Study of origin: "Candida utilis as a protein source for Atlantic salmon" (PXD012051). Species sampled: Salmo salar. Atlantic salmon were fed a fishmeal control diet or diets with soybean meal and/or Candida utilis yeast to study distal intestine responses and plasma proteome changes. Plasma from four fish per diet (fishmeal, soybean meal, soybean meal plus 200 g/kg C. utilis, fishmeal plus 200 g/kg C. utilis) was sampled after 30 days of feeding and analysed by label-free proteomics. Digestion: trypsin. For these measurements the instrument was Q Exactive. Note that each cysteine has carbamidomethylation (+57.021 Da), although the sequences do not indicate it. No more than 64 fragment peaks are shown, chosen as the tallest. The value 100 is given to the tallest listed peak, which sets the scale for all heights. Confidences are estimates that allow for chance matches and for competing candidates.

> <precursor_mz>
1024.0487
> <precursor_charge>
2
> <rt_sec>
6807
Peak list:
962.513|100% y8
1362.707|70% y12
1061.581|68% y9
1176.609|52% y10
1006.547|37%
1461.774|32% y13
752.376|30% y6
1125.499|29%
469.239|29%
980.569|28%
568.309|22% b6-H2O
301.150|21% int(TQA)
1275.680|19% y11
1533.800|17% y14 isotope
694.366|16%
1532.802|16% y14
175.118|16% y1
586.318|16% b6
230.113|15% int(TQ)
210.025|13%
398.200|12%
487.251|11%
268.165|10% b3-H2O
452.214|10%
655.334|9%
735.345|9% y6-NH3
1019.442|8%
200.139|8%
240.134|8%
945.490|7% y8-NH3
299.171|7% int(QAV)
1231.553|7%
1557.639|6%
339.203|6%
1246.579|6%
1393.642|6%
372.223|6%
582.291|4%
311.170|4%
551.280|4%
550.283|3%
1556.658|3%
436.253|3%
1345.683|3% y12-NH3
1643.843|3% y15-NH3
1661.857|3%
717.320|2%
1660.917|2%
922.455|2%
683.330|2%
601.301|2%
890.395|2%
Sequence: VSVTQAVSVDVPLPYSMVR
Chance of being right: 0.99
Elemental formula: C91H151N23O28S | Calculated mass: 2046.0820 Da | Precursor mass error: +0.4 ppm | Bond coverage: 9 of 18 | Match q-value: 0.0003 | Species: Salmo salar